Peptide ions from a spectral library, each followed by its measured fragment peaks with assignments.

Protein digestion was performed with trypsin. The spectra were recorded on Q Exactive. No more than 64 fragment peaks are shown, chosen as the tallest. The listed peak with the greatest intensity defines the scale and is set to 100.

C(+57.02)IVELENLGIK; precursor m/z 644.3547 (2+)
m/z=102.056, I=3 imm. E
m/z=110.071, I=4
m/z=112.035, I=3
m/z=112.043, I=3
m/z=116.017, I=3
m/z=120.081, I=17
m/z=129.102, I=8 y1-H2O
m/z=130.086, I=3 y1-NH3
m/z=133.043, I=20 a1
m/z=136.076, I=10
m/z=143.118, I=3
m/z=147.112, I=13 y1
m/z=155.118, I=6
m/z=161.038, I=14
m/z=169.508, I=2
m/z=173.129, I=2
m/z=183.113, I=4
m/z=185.011, I=2
m/z=185.165, I=4
m/z=187.145, I=2
m/z=197.128, I=2
m/z=200.139, I=4 int NL-CO
m/z=201.106, I=11
m/z=201.123, I=5
m/z=215.139, I=9 int EL-CO
m/z=217.082, I=2
m/z=225.123, I=2 int EL-H2O
m/z=228.116, I=3
m/z=228.135, I=4 int NL
m/z=229.099, I=4
m/z=230.150, I=3
m/z=233.165, I=6
m/z=243.135, I=3 int EL
m/z=246.127, I=100 a2
m/z=261.162, I=2
m/z=274.123, I=18 b2
m/z=276.064, I=4
m/z=290.958, I=2
m/z=294.147, I=11
m/z=297.874, I=2
m/z=317.218, I=9 y3
m/z=348.120, I=3
m/z=357.176, I=3 int LEN
m/z=373.191, I=4 b3
m/z=405.107, I=11
m/z=430.302, I=4 y4
m/z=457.231, I=5
m/z=495.377, I=2
m/z=500.519, I=2
m/z=504.171, I=3
m/z=506.299, I=2
m/z=544.344, I=13 y5
m/z=585.285, I=3
m/z=633.658, I=2
m/z=673.383, I=5 y6
m/z=690.349, I=3
m/z=751.411, I=5
m/z=786.468, I=10 y7
m/z=866.418, I=4
m/z=897.507, I=2 y8-H2O
m/z=915.508, I=8 y8
m/z=1014.572, I=16 y9
m/z=1029.497, I=6
m/z=1180.090, I=4
Confidence: 99%

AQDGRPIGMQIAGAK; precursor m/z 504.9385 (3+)
m/z=101.069, I=46
m/z=104.054, I=36 imm. M
m/z=113.072, I=10
m/z=115.088, I=9
m/z=120.081, I=43
m/z=129.067, I=15 int AG
m/z=129.103, I=99 y1-H2O
m/z=130.087, I=67 y1-NH3
m/z=136.076, I=49
m/z=138.056, I=8
m/z=147.113, I=86 y1
m/z=155.082, I=13
m/z=165.103, I=17
m/z=166.051, I=46
m/z=175.120, I=22
m/z=183.077, I=50 b2-NH3
m/z=183.150, I=19
m/z=187.145, I=44
m/z=197.104, I=11
m/z=200.104, I=35 b2
m/z=215.140, I=23
m/z=218.150, I=33 y2
m/z=242.151, I=9 int QI
m/z=268.166, I=8 int PIG
m/z=275.172, I=61 y3
m/z=317.129, I=9 int GMQ
m/z=329.158, I=19 int DGR
m/z=346.209, I=63 y4
m/z=387.274, I=9
m/z=399.273, I=10
m/z=440.190, I=27
m/z=459.295, I=25 y5
m/z=475.588, I=8
m/z=518.270, I=15
m/z=525.345, I=14
m/z=528.258, I=9 b5
m/z=570.328, I=15 y6-NH3
m/z=587.351, I=8 y6
m/z=596.321, I=13
m/z=681.335, I=28
m/z=699.368, I=8
m/z=707.348, I=34
m/z=727.359, I=20
m/z=740.391, I=10
m/z=775.412, I=20 y8
m/z=794.419, I=20
m/z=810.402, I=18
m/z=827.417, I=17
m/z=838.391, I=22
m/z=855.416, I=100
m/z=940.495, I=21
m/z=965.462, I=20
m/z=966.446, I=32
m/z=968.500, I=16
m/z=985.557, I=22 y10
m/z=1011.540, I=10
m/z=1039.539, I=11
m/z=1051.531, I=15
m/z=1079.529, I=10
m/z=1096.550, I=19
m/z=1139.605, I=20
m/z=1198.676, I=53 y12
m/z=1313.705, I=87 y13
m/z=1424.726, I=50 y14-NH3
Confidence: 99%

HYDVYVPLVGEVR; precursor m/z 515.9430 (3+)
m/z=110.071, I=90 imm. H
m/z=112.108, I=17
m/z=120.081, I=16
m/z=129.102, I=37
m/z=132.810, I=17
m/z=136.076, I=100 imm. Y
m/z=154.113, I=17
m/z=169.098, I=19
m/z=173.129, I=59
m/z=175.119, I=66 y1
m/z=183.149, I=30 int PL-CO
m/z=211.144, I=29 int PL
m/z=239.089, I=76
m/z=274.187, I=24 y2
m/z=301.130, I=27 b2
m/z=343.233, I=28
m/z=394.895, I=22
m/z=398.148, I=23 b3-H2O
m/z=416.156, I=43 b3
m/z=420.153, I=21
m/z=443.135, I=40
m/z=456.413, I=25
m/z=460.257, I=43 y4
m/z=559.321, I=72 y5
m/z=580.528, I=19
m/z=672.408, I=23 y6
m/z=769.455, I=55 y7
m/z=770.469, I=40
m/z=1074.664, I=26
m/z=1209.724, I=31
m/z=1360.186, I=32
Confidence: 99%

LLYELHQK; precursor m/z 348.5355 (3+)
m/z=101.070, I=2 imm. Q
m/z=102.056, I=3 imm. E
m/z=110.072, I=38 imm. H
m/z=119.050, I=8
m/z=120.081, I=20
m/z=129.066, I=2
m/z=129.103, I=12 y1-H2O
m/z=130.087, I=6 y1-NH3
m/z=136.076, I=100 imm. Y
m/z=147.045, I=2
m/z=147.113, I=5 y1
m/z=149.024, I=2
m/z=155.093, I=5
m/z=166.062, I=3
m/z=175.119, I=1
m/z=191.118, I=3
m/z=197.105, I=2
m/z=197.128, I=1
m/z=199.181, I=18 a2
m/z=202.087, I=3
m/z=219.114, I=1
m/z=223.156, I=4 int LH-CO
m/z=228.115, I=1
m/z=234.124, I=2
m/z=239.151, I=3
m/z=240.135, I=4
m/z=248.116, I=2
m/z=249.099, I=5
m/z=249.161, I=14 int LY-CO
m/z=251.151, I=14 int LH
m/z=257.162, I=10 y2-H2O
m/z=258.145, I=13 y2-NH3
m/z=265.118, I=13 int YE-CO
m/z=275.172, I=9 y2
m/z=277.156, I=2 int LY
m/z=284.137, I=3
m/z=293.113, I=6 int YE
m/z=332.194, I=2
m/z=334.190, I=2
m/z=362.184, I=8 int ELH-H2O
m/z=377.194, I=5
m/z=379.210, I=7 int LHQ
m/z=380.193, I=13 int ELH
m/z=394.221, I=3 y3-H2O
m/z=397.220, I=4
m/z=406.200, I=1 int LYE
m/z=412.232, I=16 y3
m/z=429.271, I=2
m/z=443.243, I=2
m/z=479.264, I=1
m/z=480.258, I=1
m/z=498.238, I=2
m/z=508.250, I=2 int ELHQ
m/z=515.263, I=3
m/z=525.314, I=8 y4
m/z=531.242, I=18
m/z=543.256, I=4 int YELH
m/z=560.285, I=2
m/z=619.320, I=1
m/z=636.350, I=3 y5-H2O
m/z=654.361, I=10 y5
m/z=817.424, I=8 y6
Confidence: 99%

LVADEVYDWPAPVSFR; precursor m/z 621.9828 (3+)
m/z=101.072, I=4
m/z=115.087, I=3
m/z=120.081, I=47 imm. F
m/z=129.103, I=9
m/z=130.065, I=23
m/z=130.086, I=4
m/z=132.081, I=9
m/z=136.076, I=28 imm. Y
m/z=141.103, I=20 int PA-CO
m/z=142.066, I=2
m/z=147.113, I=4
m/z=158.093, I=5 y1-NH3
m/z=159.092, I=90 imm. W
m/z=169.098, I=16 int PA
m/z=169.134, I=17 int PV-CO
m/z=170.060, I=3
m/z=175.120, I=20 y1
m/z=176.108, I=3
m/z=183.113, I=3
m/z=185.165, I=25 a2
m/z=187.071, I=11 int AD
m/z=187.087, I=7
m/z=197.129, I=8 int PV
m/z=201.124, I=8 int EV-CO
m/z=203.104, I=4
m/z=207.114, I=7 int SF-CO
m/z=213.160, I=20 b2
m/z=229.119, I=3 int EV
m/z=233.165, I=2
m/z=235.108, I=3 int SF
m/z=245.077, I=11 int DE
m/z=266.151, I=3 int PAP
m/z=274.119, I=3
m/z=279.098, I=4 int YD
m/z=284.161, I=4 int PVS
m/z=286.143, I=2 int VAD
m/z=316.115, I=23 int ADE
m/z=322.187, I=2 y2
m/z=326.224, I=2
m/z=339.205, I=3
m/z=344.146, I=10 int DEV
m/z=365.219, I=3 int PAPV
m/z=384.870, I=2
m/z=392.189, I=5 y3-NH3
m/z=397.169, I=3
m/z=409.219, I=13 y3
m/z=415.182, I=12 int VADE
m/z=429.204, I=3
m/z=443.811, I=3
m/z=443.873, I=4
m/z=481.783, I=2
m/z=507.209, I=3 int DEVY
m/z=508.288, I=6 y4
m/z=528.267, I=4 b5
m/z=550.258, I=2
m/z=588.314, I=5 y5-NH3
m/z=605.342, I=100 y5
m/z=676.380, I=20 y6
m/z=756.404, I=3 y7-NH3
m/z=773.430, I=77 y7
m/z=776.459, I=2
m/z=959.503, I=6 y8
m/z=1723.278, I=3
m/z=1922.605, I=3
Confidence: 99%